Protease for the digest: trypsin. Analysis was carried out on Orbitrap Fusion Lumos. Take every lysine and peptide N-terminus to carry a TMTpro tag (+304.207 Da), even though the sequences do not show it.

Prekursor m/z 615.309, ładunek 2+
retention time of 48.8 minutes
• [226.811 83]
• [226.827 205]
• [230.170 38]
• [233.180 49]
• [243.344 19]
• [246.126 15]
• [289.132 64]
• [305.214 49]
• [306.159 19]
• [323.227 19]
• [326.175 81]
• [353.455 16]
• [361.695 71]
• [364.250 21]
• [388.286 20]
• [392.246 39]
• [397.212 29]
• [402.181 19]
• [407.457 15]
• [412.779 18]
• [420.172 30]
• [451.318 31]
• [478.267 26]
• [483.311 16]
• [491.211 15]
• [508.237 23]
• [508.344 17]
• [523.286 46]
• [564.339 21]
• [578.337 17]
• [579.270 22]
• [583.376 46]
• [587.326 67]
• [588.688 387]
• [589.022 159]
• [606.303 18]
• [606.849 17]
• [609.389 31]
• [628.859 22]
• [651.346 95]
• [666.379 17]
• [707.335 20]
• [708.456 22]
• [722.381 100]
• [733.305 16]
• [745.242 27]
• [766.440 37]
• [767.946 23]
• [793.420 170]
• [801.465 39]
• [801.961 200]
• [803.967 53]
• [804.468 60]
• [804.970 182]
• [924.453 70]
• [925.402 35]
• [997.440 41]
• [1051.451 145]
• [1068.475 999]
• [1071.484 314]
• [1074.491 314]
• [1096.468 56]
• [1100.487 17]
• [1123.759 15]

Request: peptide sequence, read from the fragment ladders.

Converting the precursor at m/z 615.309 (2+) to neutral mass gives 1228.603 Da.

y ladder (C-terminus first), start = water + proton (19.018):
y2 306.159: +287.141 = a gap that may be M + R, or T + W (this step gives no order)
y4 508.237: +202.078 = a gap that may be A + M, or C + V, or D + S, or T + T (this step gives no order)
y5 579.270: +71.033 = A
y6 707.335: +128.065 = Q
Mass difference, last y ion to MH+: 522.28 = a gap that may be A + M(+15.99), or M + S, after taking off the terminal +304.21 (this step gives no order)

The b series is read from the N-terminus and starts from a proton (1.007):
b1 392.246: +391.239 = S with the terminal +304.21
b2 523.286: +131.040 = M
b3 651.346: +128.060 = Q
b4 722.381: +71.035 = A
b5 793.420: +71.039 = A
b6 924.453: +131.033 = M
Interval from the last b ion to the full peptide (MH+ less H2O): 287.15 = a gap that may be M + R (this step gives no order)

Putting the steps together: SMQAAM<gap 287.141>. This is not a full sequence.

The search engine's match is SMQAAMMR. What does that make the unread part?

287.141: MR, 287.142 by calculation
Calculated mass 1228.605 Da; observed 1228.603 Da.

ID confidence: very high
Ion assignments: y2-NH3 at 289.132; tag ion at 305.214; y2 at 306.159; a1 at 364.250; b1 at 392.246; y3-NH3 at 420.172; y4-NH3 at 491.211; y4 at 508.237; b2 at 523.286; y5 at 579.270; p-H2O^2 at 606.303; b3 at 651.346; y6 at 707.335; b4 at 722.381; b5 at 793.420; b6 at 924.453